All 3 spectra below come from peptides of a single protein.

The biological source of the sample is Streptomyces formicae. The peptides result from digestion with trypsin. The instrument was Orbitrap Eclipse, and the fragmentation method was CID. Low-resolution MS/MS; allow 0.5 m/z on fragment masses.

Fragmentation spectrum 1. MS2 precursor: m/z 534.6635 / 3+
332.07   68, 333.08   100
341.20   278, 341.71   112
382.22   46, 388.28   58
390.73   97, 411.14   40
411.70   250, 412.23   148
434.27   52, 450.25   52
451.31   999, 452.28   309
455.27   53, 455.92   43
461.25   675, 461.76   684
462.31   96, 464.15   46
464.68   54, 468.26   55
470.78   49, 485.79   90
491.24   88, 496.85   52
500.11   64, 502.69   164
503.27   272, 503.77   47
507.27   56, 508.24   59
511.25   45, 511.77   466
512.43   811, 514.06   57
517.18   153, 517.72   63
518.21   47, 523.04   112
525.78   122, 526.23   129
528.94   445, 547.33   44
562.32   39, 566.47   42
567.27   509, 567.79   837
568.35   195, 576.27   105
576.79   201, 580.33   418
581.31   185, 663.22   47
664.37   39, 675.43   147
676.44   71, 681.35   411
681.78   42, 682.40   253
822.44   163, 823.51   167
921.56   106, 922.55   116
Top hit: [TMTpro]-ASLVFVTEK[TMTpro] (secure)
Fragment ions:
  451.31 y1+
  580.33 y2+
  681.35 y3+
  341.20 y3++
  390.73 y4++
  675.43 b4+
  822.44 b5+
  411.70 b5++
  921.56 b6+
  461.76 b6++
  511.77 b7++
  576.79 b8++
  434.27 y1-NH3+
  562.32 y2-H2O+
  567.27 b8-H2O++
  528.94 prec-H2O+++
  452.28 y1+ iso1
  581.31 y2+ iso1
  676.44 b4+ iso1

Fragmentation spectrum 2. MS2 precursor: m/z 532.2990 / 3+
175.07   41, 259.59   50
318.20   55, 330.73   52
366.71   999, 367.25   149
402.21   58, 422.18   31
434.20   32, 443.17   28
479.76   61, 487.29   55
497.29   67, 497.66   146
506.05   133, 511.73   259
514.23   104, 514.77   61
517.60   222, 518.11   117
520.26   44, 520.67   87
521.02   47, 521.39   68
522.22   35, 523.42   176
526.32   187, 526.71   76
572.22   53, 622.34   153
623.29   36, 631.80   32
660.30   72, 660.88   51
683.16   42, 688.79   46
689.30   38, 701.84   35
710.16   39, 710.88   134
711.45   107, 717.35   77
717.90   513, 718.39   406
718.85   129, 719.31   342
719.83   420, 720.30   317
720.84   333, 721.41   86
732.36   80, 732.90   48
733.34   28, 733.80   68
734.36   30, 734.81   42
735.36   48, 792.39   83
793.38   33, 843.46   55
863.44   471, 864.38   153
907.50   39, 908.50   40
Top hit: [TMTpro]-GRVDAGLTSTGTR (secure)
Fragment ions:
  175.07 y1+
  434.20 y4+
  521.39 y5+
  622.34 y6+
  735.36 y7+
  792.39 y8+
  863.44 y9+
  518.11 b2+
  732.36 b4+
  366.71 b4++
  487.29 b7++
  631.80 b10++
  710.88 b12++
  526.32 prec-H2O+++
  623.29 y6+ iso1
  793.38 y8+ iso1
  864.38 y9+ iso1

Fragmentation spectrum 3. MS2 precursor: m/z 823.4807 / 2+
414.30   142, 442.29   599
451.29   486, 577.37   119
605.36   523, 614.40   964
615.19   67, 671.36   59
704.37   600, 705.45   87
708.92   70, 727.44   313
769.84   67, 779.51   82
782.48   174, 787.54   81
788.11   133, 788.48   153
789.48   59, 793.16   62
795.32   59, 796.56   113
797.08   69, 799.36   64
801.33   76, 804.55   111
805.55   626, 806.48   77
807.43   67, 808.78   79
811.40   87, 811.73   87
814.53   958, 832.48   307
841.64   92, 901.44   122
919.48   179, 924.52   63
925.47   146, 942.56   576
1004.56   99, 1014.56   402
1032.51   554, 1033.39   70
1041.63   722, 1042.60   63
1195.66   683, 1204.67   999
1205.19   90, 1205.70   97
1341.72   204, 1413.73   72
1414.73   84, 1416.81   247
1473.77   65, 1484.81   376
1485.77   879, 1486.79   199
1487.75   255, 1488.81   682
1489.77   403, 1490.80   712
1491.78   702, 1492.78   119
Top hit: [TMTpro]-HYVQSIYK[TMTpro] (secure)
Fragment ions:
  451.29 y1+
  614.40 y2+
  727.44 y3+
  942.56 y5+
  1041.63 y6+
  1204.67 y7+
  442.29 b1+
  605.36 b2+
  704.37 b3+
  832.48 b4+
  919.48 b5+
  1032.51 b6+
  1195.66 b7+
  796.56 y4-H2O+
  924.52 y5-H2O+
  925.47 y5-NH3+
  901.44 b5-H2O+
  1014.56 b6-H2O+
  414.30 a1+
  577.37 a2+
  1004.56 a6+
  705.45 b3+ iso1
  1033.39 b6+ iso1
  1042.60 y6+ iso1

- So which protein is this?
  Lipoprotein (KY5_4663c, A0A291QDA6).

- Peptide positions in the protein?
  HYVQSIYK (102-109), GRVDAGLTSTGTR (139-151), ASLVFVTEK (218-226).

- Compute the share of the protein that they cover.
  30 of 231 residues, which is 13%.